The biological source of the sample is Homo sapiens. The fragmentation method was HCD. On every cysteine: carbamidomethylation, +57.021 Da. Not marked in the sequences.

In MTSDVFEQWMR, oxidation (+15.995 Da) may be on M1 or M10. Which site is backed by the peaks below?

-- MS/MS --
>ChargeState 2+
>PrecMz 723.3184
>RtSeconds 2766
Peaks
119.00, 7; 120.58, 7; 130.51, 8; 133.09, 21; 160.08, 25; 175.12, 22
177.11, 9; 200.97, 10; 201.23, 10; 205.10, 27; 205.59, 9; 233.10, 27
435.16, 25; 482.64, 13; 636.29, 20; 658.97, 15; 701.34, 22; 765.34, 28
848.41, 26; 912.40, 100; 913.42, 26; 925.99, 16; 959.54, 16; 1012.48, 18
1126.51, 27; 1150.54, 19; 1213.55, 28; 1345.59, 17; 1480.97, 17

Judged by y(5) at 765.34, y(6) at 912.40 and y(9) at 1213.55, the fit is to M10 and not to M1. Position of the modification: M10. Written out: MTSDVFEQWM[Oxidation]R.

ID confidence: very high, 99%
Assignments:
y(6)	912.40
y(9)	1213.55
y(5)	765.34
y(8)	1126.51
b(2)	233.10
a(2)	205.10
y(6)-CH4SO	848.41
b(4)	435.16
y(5)-CH4SO	701.34
y(1)	175.12
y(4)	636.29